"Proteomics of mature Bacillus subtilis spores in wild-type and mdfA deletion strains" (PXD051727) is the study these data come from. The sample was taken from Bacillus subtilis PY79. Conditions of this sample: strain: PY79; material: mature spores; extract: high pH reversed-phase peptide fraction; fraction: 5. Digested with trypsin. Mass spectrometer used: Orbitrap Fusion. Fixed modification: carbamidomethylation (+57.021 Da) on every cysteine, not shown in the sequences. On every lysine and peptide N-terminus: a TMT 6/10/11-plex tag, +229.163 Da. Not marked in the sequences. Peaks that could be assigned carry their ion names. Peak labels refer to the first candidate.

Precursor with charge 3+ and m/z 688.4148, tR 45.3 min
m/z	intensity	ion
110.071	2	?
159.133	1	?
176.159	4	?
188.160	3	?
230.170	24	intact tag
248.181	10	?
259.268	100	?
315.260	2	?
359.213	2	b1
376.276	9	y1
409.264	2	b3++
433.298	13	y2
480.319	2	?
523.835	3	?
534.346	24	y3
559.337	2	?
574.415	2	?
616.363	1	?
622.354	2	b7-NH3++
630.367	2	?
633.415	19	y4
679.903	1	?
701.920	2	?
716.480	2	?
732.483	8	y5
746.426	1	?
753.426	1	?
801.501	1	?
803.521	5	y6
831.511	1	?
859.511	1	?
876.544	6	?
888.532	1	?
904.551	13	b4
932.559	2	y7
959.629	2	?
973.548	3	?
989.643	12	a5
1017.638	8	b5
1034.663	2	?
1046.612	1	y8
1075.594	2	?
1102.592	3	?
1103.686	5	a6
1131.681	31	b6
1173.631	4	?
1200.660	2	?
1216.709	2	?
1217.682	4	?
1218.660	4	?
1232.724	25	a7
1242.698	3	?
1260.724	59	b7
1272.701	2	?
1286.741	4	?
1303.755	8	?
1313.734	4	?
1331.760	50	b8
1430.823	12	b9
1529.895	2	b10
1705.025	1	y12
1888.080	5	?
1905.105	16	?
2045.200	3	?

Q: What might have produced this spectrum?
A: EKTSLNEAVVTGK, high